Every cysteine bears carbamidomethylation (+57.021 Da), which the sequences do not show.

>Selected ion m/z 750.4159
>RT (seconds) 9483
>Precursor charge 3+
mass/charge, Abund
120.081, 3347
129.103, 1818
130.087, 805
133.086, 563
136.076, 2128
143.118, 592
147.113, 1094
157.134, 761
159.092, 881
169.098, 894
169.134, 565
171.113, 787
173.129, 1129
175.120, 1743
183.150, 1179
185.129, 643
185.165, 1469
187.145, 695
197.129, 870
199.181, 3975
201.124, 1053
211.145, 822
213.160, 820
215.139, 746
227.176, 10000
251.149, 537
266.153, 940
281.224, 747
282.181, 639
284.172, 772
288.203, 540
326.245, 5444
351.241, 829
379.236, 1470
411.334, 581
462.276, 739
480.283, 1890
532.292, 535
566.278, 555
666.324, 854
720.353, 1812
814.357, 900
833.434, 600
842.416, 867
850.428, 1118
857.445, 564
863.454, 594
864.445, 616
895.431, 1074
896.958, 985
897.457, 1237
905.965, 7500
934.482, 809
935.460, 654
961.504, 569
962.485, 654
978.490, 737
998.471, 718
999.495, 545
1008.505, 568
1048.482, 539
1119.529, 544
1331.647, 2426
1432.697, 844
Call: LLVIPPAITPGTDQLGMFTHK [99%]
Calculated mass: 2248.2290 Da
Intensity explained: 72%
Backbone bonds with an ion: 12 of 20
Residues whose order the peaks leave open: P6-I8, P10-D13, G16-M17, F18-T19
What each peak is: 120.081 imm F, 129.103 y1-H2O, 130.087 y1-NH3, 143.118 LG-CO internal, 147.113 y1, 157.134 AI-CO internal, 169.098 PA internal, 171.113 LG internal, 183.150 IP-CO internal, 185.129 AI internal, 185.165 LV-CO internal, 187.145 IT-CO internal, 197.129 IT-H2O internal, 199.181 a2, 211.145 IP internal, 213.160 LV internal, 215.139 IT internal, 227.176 b2, 266.153 PPA internal, 282.181 PAI internal, 284.172 y2, 326.245 b3, 379.236 IPPA internal, 480.283 PPAIT internal, 532.292 y4, 666.324 y12^2, 720.353 y6, 833.434 y7, 857.445 y16^2, 896.958 y17-H2O^2, 897.457 y17-NH3^2, 905.965 y17^2, 961.504 y8, 1331.647 y12, 1432.697 y13

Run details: Species of origin: Homo sapiens. Experimental condition: run type: fraction series; strain: HEK293; material: cells; dose: 250 µg peptide; fraction: 06. The method of fragmentation was HCD.